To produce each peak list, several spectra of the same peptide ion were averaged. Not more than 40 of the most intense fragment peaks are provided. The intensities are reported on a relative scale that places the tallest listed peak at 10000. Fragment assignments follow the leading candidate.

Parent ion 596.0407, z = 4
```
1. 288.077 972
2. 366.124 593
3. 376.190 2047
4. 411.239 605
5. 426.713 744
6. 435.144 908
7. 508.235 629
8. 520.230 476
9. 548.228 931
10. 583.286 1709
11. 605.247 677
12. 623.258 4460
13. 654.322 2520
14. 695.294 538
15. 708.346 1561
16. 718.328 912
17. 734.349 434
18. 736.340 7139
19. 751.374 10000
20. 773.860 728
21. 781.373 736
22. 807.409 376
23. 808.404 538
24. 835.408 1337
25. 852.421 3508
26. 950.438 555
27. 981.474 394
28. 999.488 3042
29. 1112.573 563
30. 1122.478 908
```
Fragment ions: y3 +VHR at 411.239, y5 +GD at 583.286, y6 +A at 654.322, y7 +P at 751.374, y7^2+ at 376.190, y8 +T at 852.421, y8^2+ at 426.713, y9 +F at 999.488, y10 +L at 1112.573, y14^2+ at 773.860, b4 at 508.235, b5 +D at 623.258, b6 +L at 736.340, b7 +V at 835.408, b8 +D at 950.438, b10 +GD at 1122.478, y7-NH3 at 734.349, y9-H2O at 981.474, b5-H2O at 605.247, b6-H2O at 718.328, a6 at 708.346, a7 at 807.409, int DGD at 288.077, int SYD at 366.124, int DGDF at 435.144
Match: KESYDLVDGDFLFTPAGDVHR [0.99]
Elemental formula: C107H157N27O35 | Stretches of unproven order: K1-Y4, G9-D10, G17-D18, V19-R21

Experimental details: The sample was sourced from Zea mays. These are CID spectra.